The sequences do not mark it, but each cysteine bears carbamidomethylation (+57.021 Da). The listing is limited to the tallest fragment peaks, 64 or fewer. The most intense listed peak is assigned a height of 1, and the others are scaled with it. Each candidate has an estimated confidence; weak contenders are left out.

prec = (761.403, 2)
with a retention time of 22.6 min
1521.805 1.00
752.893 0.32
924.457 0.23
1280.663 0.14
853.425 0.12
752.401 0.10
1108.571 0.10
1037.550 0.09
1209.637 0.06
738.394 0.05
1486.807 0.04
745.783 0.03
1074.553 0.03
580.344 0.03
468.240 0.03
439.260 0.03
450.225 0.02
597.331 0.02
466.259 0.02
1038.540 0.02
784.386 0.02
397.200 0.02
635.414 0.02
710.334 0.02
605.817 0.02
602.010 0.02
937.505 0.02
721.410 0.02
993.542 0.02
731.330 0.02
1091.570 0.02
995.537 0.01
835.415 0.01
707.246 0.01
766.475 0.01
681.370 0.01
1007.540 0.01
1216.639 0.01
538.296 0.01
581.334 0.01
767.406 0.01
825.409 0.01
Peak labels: 397.20 b4-NH3; 468.24 b5-NH3; 580.34 b6-H2O; 581.33 b6-NH3; 681.37 y6; 738.39 y7; 752.40 precursor-H2O++; 752.89 precursor-NH3++; 767.41 b8-NH3; 835.42 y8-H2O; 853.43 y8; 924.46 y9; 937.51 b10-NH3; 1037.55 y10; 1074.55 b11-NH3; 1091.57 b11; 1108.57 y11; 1209.64 y12; 1216.64 b13-NH3; 1280.66 y13; 1521.81 precursor
Potential peptides:
  QLATAIADGIHAANR: 99%
Chemical formula: C64H108N22O21 | Calculated mass: 1520.8059 Da | Matched intensity: 86% | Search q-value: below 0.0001 | Protein match: HAM1-like N-terminal domain-containing protein (PDIGIT_LOCUS8351, A0A9W4XW03) | Protein's organism: Periconia digitata | Observed mass: 1520.791 Da | Order taken from the database: Q1-L2, I10-H11, A12-R15

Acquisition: Sample: Periconia digitata. Experimental condition: strain: Y3 (CNCM I-4278); material: mycelium. Digestion enzyme: trypsin. What were the spectra measured on? timsTOF Pro.